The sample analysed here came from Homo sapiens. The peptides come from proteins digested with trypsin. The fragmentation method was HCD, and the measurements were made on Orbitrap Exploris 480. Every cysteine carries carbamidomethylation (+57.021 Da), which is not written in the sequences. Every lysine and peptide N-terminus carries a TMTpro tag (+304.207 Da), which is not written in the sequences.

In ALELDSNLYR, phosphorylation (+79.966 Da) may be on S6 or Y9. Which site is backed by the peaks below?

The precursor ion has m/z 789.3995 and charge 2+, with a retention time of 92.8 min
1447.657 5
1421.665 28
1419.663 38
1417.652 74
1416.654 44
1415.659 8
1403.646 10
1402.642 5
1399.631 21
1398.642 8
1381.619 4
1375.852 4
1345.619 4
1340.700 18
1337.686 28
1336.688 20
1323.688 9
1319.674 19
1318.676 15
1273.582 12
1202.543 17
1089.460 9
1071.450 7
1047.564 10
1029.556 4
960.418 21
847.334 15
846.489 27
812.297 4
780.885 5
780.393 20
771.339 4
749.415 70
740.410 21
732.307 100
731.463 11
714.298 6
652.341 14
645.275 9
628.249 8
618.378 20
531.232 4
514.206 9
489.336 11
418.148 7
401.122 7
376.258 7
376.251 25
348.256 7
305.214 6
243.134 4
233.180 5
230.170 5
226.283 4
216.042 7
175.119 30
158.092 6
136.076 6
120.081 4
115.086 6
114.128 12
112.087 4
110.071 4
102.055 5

Modification at Y9 explains y2 at 418.148, y4 at 645.275 and b7 at 1047.564; modification at S6 does not. The peptide is ALELDSNLY[Phospho]R; the site is Y9.

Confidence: 0.99
Annotated peaks:
* 102.055 = immonium E
* 112.087 = immonium R-NH3
* 136.076 = immonium Y
* 158.092 = y1-NH3
* 175.119 = y1
* 216.042 = immonium Y(ph)
* 243.134 = int LE
* 305.214 = cleaved tag
* 348.256 = a1
* 376.251 = b1
* 401.122 = y2-NH3
* 418.148 = y2
* 489.336 = b2
* 514.206 = y3-NH3
* 531.232 = y3
* 618.378 = b3
* 628.249 = y4-NH3
* 645.275 = y4
* 714.298 = y5-H2O
* 731.463 = b4
* 732.307 = y5
* 740.410 = p-H3PO4 2+
* 780.393 = p-H2O 2+
* 780.885 = p-NH3 2+
* 846.489 = b5
* 847.334 = y6
* 960.418 = y7
* 1029.556 = b7-H2O
* 1047.564 = b7
* 1071.450 = y8-H2O
* 1089.460 = y8
* 1202.543 = y9